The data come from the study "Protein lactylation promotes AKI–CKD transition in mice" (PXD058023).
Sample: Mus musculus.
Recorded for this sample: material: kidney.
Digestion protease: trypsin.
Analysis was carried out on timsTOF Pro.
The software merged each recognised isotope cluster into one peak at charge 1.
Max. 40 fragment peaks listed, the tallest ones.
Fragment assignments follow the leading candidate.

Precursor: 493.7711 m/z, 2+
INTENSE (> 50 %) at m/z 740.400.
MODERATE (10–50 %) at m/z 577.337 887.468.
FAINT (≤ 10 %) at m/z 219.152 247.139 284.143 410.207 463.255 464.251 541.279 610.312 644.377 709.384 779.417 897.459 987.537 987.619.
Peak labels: 464.251 (y3 +K[Carboxymethyl]MK) | 577.337 (y4 +L) | 740.400 (y5 +Y) | 887.468 (y6 +F) | 410.207 (b3 +VFY) | 709.384 (b5 +LK[Carboxymethyl]) | 463.255 (YLK[Carboxymethyl] internal)
Putative peptide: VFYLK[Carboxymethyl]MK
Confidence in the match: 75%
Also possible: none
Measured neutral mass: 985.528 Da